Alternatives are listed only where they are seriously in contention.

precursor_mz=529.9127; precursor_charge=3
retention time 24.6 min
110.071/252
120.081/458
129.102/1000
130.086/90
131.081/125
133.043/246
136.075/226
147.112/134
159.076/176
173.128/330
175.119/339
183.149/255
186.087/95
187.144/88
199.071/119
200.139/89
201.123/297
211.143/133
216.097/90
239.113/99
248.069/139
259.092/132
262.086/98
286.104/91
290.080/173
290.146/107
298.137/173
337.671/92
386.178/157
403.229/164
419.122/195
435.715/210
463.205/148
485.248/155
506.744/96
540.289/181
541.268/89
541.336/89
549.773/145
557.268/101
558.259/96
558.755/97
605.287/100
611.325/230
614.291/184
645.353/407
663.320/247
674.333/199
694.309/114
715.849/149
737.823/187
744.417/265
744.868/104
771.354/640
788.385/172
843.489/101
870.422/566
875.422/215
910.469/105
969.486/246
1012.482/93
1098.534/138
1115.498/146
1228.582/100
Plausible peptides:
1. LSC(+57.02)EEVVC(+57.02)AHIDR | confident, 99%
PTMs: carbamidomethylation on C3 and carbamidomethylation on C8
Molecular formula: C64H106N20O23S2
Monoisotopic mass: 1586.7181 Da
Precursor error: -1.2 ppm
Explained intensity: 43%
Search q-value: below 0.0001
From protein: Amidase domain-containing protein (NEZAVI_LOCUS15011, A0A9P0HTQ5)
Precursor neutral mass: 1586.716 Da
Stretches of unproven order: none
Ions assigned: Imm-H 110.07, Imm-C(cam) 133.04, a2 173.13, y1 175.12, b2 201.12, y2 290.15, y6++ 386.18, y3 403.23, int. C(+57.02)EE 419.12, y7++ 435.72, y11+++ 463.21, y8++ 485.25, y4 540.29, y9++ 549.77, y10-H2O++ 605.29, y5 611.33, y10++ 614.29, y11++ 694.31, y12++ 737.82, y6 771.35, y7 870.42, y8 969.49, y9 1098.53

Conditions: Sample origin: Nezara viridula. Enzymatic digestion was performed using trypsin. Spectra were acquired on Q Exactive Plus.